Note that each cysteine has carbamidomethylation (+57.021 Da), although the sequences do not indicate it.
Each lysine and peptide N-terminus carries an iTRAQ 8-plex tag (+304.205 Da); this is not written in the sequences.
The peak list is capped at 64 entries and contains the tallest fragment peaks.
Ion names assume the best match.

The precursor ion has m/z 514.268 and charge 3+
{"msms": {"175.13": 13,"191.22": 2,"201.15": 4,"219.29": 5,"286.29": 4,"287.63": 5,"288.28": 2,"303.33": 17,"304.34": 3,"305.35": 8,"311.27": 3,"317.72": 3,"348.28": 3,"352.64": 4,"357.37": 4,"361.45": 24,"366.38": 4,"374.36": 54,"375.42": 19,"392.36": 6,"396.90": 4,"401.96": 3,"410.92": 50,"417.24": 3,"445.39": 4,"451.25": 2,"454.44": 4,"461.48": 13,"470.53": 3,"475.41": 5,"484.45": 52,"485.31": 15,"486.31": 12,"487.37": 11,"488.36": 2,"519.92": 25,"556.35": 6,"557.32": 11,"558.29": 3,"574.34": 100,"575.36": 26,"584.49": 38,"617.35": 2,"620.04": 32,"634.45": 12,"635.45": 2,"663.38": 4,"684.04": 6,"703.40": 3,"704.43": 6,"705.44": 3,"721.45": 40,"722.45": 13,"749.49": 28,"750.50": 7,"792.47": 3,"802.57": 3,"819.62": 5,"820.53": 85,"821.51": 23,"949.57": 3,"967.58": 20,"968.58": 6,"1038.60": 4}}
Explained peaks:
ion	m/z
y(1)	175.13
y(5)²⁺	287.63
y(2)	303.33
y(6)²⁺	361.45
y(3)	374.36
y(3) iso1	375.42
b(1)	392.36
y(7)²⁺	396.90
b(5)²⁺	410.92
y(8)²⁺	454.44
b(6)²⁺	484.45
b(7)²⁺	519.92
y(5)-H2O	556.35
y(5)-NH3	557.32
y(5)-NH3 iso1	558.29
y(5)	574.34
b(8)²⁺	584.49
b(9)²⁺	620.04
b(3)	634.45
b(3) iso1	635.45
b(10)²⁺	684.04
y(6)-H2O	703.40
y(6)-NH3	704.43
y(6)-NH3 iso1	705.44
y(6)	721.45
y(6) iso1	722.45
b(4)	749.49
b(4) iso1	750.50
y(7)	792.47
b(5)	820.53
b(5) iso1	821.51
b(6)-H2O	949.57
b(6)	967.58
b(6) iso1	968.58
b(7)	1038.60
Best candidate: SLEDAFAEAQR
Conf.: 99%
Molecular formula: C59[13C]7H105N18[15N]O23 | Matched intensity: 82% | Cleavages seen: 9 of 10 | Precursor neutral mass: 1539.782 Da | Order not fixed by the main ion series: L2-E3

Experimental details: This one is from Rattus rattus. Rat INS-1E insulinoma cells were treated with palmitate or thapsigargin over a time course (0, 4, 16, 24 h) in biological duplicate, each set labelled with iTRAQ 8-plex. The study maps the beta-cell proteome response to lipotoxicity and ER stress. Recorded for this sample: material: INS-1E insulinoma cells; strain: INS-1E. For digestion, trypsin was used. Instrument and fragmentation method: LTQ Orbitrap Velos, CID. Fragment tolerance: 0.5 m/z.